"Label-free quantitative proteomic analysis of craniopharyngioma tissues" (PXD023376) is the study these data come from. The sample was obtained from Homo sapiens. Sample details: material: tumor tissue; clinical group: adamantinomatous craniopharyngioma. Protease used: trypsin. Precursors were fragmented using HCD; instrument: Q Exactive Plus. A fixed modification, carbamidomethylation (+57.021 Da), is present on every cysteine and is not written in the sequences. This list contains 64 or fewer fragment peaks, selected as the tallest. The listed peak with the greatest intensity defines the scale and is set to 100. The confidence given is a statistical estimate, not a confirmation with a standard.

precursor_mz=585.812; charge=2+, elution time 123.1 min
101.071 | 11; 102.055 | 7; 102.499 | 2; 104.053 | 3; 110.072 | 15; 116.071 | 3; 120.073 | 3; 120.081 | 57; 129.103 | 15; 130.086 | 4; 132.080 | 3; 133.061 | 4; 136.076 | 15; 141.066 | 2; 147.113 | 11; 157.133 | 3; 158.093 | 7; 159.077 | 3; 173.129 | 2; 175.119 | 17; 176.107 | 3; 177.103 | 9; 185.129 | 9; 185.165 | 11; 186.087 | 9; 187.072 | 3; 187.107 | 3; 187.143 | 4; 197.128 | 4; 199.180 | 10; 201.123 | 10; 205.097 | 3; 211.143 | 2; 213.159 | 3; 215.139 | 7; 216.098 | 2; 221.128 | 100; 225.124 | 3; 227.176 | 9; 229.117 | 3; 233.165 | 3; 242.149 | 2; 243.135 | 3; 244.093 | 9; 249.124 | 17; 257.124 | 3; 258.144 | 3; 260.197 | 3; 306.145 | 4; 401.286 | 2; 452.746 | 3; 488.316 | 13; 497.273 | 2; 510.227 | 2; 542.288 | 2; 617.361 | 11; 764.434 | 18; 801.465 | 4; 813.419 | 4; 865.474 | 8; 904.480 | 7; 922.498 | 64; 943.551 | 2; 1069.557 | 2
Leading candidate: TFGTFESILR (firm)
Theoretical neutral mass: 1169.6081 Da
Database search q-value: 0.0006
Protein match: Cytoskeleton-associated protein 4 (CKAP4, Q07065)
Position in protein: 168-177
Measured neutral mass: 1169.609 Da
Residues the ladder does not order: none
Ions assigned:
- 102.055: imm E
- 120.081: imm F
- 141.066: GT-H2O internal
- 158.093: y1-NH3
- 159.077: GT internal
- 173.129: SI-CO internal
- 175.119: y1
- 177.103: FG-CO internal
- 199.180: IL-CO internal
- 201.123: SI internal
- 205.097: FG internal
- 221.128: a2
- 227.176: IL internal
- 249.124: b2
- 306.145: b3
- 401.286: y3
- 452.746: y8-H2O++
- 488.316: y4
- 617.361: y5
- 764.434: y6
- 865.474: y7
- 904.480: y8-H2O
- 922.498: y8
- 1069.557: y9